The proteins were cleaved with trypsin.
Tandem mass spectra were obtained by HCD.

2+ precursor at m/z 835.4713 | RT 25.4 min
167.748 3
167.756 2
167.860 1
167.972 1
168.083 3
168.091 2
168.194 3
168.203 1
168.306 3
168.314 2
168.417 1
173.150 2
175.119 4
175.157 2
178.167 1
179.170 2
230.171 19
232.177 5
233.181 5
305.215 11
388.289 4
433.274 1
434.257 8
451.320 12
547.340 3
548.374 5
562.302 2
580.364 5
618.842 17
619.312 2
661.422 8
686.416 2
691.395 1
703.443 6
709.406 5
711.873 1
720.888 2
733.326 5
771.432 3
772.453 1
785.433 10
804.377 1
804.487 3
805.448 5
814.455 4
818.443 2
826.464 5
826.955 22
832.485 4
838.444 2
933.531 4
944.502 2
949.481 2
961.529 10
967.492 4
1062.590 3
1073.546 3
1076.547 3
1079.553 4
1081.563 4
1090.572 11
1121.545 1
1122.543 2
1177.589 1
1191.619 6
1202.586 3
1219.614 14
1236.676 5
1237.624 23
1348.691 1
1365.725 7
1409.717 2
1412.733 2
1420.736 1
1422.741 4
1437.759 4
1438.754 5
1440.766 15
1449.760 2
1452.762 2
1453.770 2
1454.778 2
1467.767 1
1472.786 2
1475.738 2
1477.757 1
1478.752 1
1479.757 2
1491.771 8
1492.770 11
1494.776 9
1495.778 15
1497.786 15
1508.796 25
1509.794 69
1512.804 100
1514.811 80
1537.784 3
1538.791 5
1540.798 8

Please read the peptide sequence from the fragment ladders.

A neutral mass of 1668.928 Da follows from the precursor at m/z 835.4713 with charge 2+.

y series from the C-terminal end, starting value H2O + H+ (19.018):
y1 451.320: +432.302 = K(+304.21)
y2 580.364: +129.044 = E
y3 709.406: +129.042 = E
y4 838.444: +129.038 = E
y5 967.492: +129.048 = E
y7 1236.676: +269.184 = a gap, perhaps L/I + R
What remains between the final y ion and the whole peptide (MH+)? 433.26 = E with the terminal +304.21

b-ion ladder, read starting at the N-terminus, from a single proton (1.007):
b1 434.257: +433.250 = E with the terminal +304.21
b2 547.340: +113.083 = L/I
b3 703.443: +156.103 = R
b4 832.485: +129.042 = E
b5 961.529: +129.044 = E
b6 1090.572: +129.043 = E
b7 1219.614: +129.042 = E
The whole peptide (MH+ - H2O) lies 432.31 above the last b ion, matching K(+304.21)

The matched peptide is (tmtpro)-ELREEEEK(tmtpro), calculated mass 1668.918 Da. Caveat: nothing in these steps tells L from I.

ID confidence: 99%
Assigned peaks: 826.96: prec-NH3²⁺, 618.84: y7²⁺, 1219.61: b7, 451.32: y1, 1090.57: b6, 305.22: tag ion, 961.53: b5, 434.26: b1, 1191.62: a7, 703.44: b3, 826.46: prec-H2O²⁺, 1236.68: y7, 709.41: y3, 580.36: y2, 832.49: b4, 933.53: a5, 967.49: y5, 1073.55: b6-NH3, 547.34: b2, 804.49: a4, 1202.59: b7-NH3, 838.44: y4, 686.42: b3-NH3, 949.48: y5-H2O, 562.30: y6²⁺, 944.50: b5-NH3, 691.40: y3-H2O